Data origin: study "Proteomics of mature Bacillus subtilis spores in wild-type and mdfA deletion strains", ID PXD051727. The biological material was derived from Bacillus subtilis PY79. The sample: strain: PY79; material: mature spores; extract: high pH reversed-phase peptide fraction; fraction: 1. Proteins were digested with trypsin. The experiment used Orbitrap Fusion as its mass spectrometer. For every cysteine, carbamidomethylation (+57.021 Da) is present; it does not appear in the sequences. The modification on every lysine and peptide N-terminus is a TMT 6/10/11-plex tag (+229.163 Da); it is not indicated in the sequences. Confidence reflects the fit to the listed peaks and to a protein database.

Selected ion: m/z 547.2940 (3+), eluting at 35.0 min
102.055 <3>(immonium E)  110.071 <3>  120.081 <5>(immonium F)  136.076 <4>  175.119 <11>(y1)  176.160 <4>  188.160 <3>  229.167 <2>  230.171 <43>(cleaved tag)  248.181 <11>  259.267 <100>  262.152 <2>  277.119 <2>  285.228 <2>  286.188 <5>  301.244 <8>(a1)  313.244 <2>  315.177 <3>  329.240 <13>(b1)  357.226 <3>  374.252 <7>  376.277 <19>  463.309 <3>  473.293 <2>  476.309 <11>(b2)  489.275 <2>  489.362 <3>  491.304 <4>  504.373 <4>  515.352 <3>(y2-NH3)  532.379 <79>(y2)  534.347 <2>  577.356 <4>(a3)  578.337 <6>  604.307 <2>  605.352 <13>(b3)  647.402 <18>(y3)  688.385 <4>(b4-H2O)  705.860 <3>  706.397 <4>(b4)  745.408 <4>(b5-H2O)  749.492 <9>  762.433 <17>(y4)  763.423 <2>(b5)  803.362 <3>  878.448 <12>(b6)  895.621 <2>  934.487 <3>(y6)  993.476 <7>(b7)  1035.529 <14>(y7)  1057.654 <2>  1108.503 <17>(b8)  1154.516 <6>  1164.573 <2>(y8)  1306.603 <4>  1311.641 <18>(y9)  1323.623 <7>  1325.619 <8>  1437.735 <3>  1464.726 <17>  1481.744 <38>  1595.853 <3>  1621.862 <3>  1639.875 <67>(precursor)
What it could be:
- VFETGDDDKR - very strong
Molecular formula: C65[13C]8H116N16[15N]2O24
Calculated monoisotopic mass: 1638.8619 Da
Precursor mass error: -1.1 ppm
Share of listed intensity explained: 55%
Bonds covered: 9 of 9
Species: Bacillus subtilis
Residues the ladder does not order: none